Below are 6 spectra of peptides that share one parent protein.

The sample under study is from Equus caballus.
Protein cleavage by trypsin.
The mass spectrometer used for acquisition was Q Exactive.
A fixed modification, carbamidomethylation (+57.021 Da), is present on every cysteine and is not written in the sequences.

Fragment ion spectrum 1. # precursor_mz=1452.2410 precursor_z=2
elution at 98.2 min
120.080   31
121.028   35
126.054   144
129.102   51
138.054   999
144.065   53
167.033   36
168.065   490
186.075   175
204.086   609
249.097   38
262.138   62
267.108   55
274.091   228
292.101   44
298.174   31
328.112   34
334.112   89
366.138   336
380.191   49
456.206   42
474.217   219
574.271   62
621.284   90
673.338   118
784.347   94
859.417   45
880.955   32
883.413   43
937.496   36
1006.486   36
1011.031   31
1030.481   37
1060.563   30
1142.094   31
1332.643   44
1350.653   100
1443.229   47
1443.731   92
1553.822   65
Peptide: EHIGHVWFTKDPSIILFVYFPDDK 99%
Identified fragments:
- 474.217: y4
- 673.338: b6
- 1350.653: b11
- 784.347: y6
- 1443.731: parent-NH3++
- 621.284: y5
- 1553.822: y13
- 574.271: b5
- 262.138: y2
- 267.108: b2
- 129.102: y1-H2O
- 380.191: b3
- 1443.229: parent-H2O++
- 859.417: b7
- 1332.643: b11-H2O
- 883.413: y7
- 456.206: y4-H2O
- 249.097: b2-H2O
- 1030.481: y8
- 1006.486: b8
- 937.496: b16++
- 328.112: int. PDD
- 880.955: b15++
- 298.174: int. PSI
- 1011.031: b17++
- 1142.094: b19++
- 120.080: F immonium
- 1060.563: b18++

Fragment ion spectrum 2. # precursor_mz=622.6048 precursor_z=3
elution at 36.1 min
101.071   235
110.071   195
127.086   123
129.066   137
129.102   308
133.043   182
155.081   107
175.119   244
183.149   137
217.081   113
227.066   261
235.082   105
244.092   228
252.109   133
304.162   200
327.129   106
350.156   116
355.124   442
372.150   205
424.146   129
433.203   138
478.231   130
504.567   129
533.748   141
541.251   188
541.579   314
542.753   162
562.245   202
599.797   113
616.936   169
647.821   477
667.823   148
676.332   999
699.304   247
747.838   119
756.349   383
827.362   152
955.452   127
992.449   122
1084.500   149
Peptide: [Gln->pyro-Glu]-QDQCGPLEKQHEEER 90%
Identified fragments:
- 676.332: y11++
- 647.821: y10++
- 355.124: b3
- 756.349: y12++
- 227.066: b2
- 699.304: y5
- 175.119: y1
- 101.071: Q immonium
- 244.092: int. DQ
- 562.245: y4
- 304.162: y2
- 110.071: H immonium
- 133.043: C(cam) immonium
- 616.936: parent-NH3+++
- 542.753: y8++
- 827.362: y6
- 1084.500: y8
- 667.823: y11-NH3++
- 533.748: y8-H2O++
- 433.203: y3
- 478.231: y7++
- 504.567: y12+++
- 955.452: y7
- 127.086: int. GP-CO
- 747.838: y12-NH3++
- 350.156: y5++
- 155.081: int. GP
- 327.129: a3

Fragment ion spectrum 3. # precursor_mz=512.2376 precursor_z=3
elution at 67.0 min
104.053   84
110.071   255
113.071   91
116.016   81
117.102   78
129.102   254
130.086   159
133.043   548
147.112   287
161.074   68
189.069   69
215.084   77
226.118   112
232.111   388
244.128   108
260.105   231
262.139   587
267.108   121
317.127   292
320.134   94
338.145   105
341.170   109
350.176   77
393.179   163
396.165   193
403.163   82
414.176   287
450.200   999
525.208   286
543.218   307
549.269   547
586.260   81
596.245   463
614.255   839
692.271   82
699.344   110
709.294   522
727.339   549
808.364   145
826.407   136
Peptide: EFHEAIVCVGMDK 99%
Identified fragments:
- 450.200: y4
- 614.255: b5
- 262.139: y2
- 727.339: b6
- 133.043: C(cam) immonium
- 549.269: y5
- 709.294: y6
- 596.245: b5-H2O
- 232.111: int. VC-CO
- 543.218: b4
- 317.127: int. CVG
- 414.176: b3
- 147.112: y1
- 525.208: b4-H2O
- 110.071: H immonium
- 129.102: y1-H2O
- 260.105: int. VC
- 396.165: b3-H2O
- 393.179: y3
- 130.086: y1-NH3
- 808.364: y7
- 826.407: b7
- 267.108: int. HE
- 699.344: a6
- 244.128: y2-H2O
- 338.145: int. HEA
- 320.134: int. HEA-H2O
- 104.053: M immonium
- 692.271: y6-NH3
- 403.163: int. VGMD
- 586.260: a5
- 189.069: int. GM
- 161.074: int. GM-CO

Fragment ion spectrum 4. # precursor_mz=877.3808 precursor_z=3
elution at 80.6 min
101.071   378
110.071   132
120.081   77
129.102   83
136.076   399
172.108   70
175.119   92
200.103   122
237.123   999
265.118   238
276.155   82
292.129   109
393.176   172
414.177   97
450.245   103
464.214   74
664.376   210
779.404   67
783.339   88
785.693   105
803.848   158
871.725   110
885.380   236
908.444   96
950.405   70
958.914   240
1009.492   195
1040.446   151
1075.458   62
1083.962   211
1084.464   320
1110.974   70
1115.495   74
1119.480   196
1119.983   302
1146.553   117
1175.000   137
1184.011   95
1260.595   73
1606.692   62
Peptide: TYQASYFYCDANHTEDTIQFR 99%
Identified fragments:
- 237.123: a2
- 136.076: Y immonium
- 101.071: Q immonium
- 1084.464: y17++ 13C
- 1119.983: y18++ 13C
- 958.914: y15++
- 265.118: b2
- 885.380: y14++
- 1083.962: y17++
- 664.376: y5
- 1119.480: y18++
- 1009.492: y8
- 393.176: b3
- 803.848: y13++
- 1040.446: y16++
- 1175.000: y19-NH3++
- 110.071: H immonium
- 200.103: int. QA
- 1146.553: y9
- 292.129: int. YQ
- 450.245: y3
- 908.444: y7
- 175.119: y1
- 120.081: F immonium
- 464.214: b4
- 1260.595: y10
- 172.108: int. QA-CO
- 950.405: y15-NH3++
- 1110.974: y18-NH3++
- 779.404: y6
- 1075.458: y17-NH3++
- 1606.692: y13

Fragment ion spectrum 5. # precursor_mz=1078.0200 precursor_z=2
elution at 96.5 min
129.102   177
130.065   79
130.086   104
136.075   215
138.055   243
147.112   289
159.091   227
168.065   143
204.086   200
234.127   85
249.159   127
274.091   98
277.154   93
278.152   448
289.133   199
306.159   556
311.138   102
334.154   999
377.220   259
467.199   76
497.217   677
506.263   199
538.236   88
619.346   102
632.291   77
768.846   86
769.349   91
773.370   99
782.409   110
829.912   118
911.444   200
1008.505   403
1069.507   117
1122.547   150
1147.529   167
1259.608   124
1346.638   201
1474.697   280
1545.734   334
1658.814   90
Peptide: WFYIAGASHNPEYLEVMK 99%
Identified fragments:
- 334.154: b2
- 497.217: b3
- 306.159: a2
- 278.152: y2
- 1008.505: y8
- 1545.734: y14
- 147.112: y1
- 1474.697: y13
- 377.220: y3
- 159.091: W immonium
- 136.075: Y immonium
- 1346.638: y11
- 911.444: y7
- 506.263: y4
- 129.102: y1-H2O
- 1147.529: b10
- 1122.547: y9
- 249.159: int. YI-CO
- 1259.608: y10
- 829.912: y15++
- 1069.507: parent-NH3++
- 782.409: y6
- 130.086: y1-NH3
- 311.138: int. FY
- 619.346: y5
- 773.370: y14++
- 277.154: int. YI
- 769.349: b13++ 13C
- 1658.814: y15
- 768.846: b13++
- 632.291: int. PEYLE

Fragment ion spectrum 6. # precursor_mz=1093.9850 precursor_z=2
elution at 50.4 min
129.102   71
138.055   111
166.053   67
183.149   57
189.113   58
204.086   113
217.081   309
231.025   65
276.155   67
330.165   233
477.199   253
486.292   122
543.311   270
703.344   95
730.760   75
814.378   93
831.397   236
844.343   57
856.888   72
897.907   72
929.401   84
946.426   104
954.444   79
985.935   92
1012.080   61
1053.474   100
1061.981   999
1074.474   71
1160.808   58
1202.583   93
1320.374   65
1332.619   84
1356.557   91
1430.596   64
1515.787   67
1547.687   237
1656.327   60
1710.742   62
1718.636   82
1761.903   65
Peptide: SEIM[Oxidation]YTDEKQDQCGPLEK 99%
Identified fragments:
- 1061.981: parent-CH4SO++
- 217.081: b2
- 543.311: y5
- 477.199: b4
- 1547.687: y13
- 831.397: y7
- 330.165: b3
- 486.292: y4
- 946.426: y8
- 703.344: y6
- 1202.583: y10
- 814.378: y7-NH3
- 985.935: y16++
- 1356.557: b11
- 929.401: y15++
- 1074.474: y9
- 129.102: y1-H2O
- 276.155: y2
- 1710.742: y14

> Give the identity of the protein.
Lipocalin/cytosolic fatty-acid binding domain-containing protein (LOC100050100, A0A9L0RPN5).

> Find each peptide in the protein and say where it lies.
WFYIAGASHNPEYLEVMK (43-60), TYQASYFYCDANHTEDTIQFR (61-81), EHIGHVWFTKDPSIILFVYFPDDK (114-137), EFHEAIVCVGMDK (158-170), SEIMYTDEKQDQCGPLEK (171-188), QDQCGPLEKQHEEER (180-194).

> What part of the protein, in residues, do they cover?
The covered part amounts to 100 of 201 residues (50%).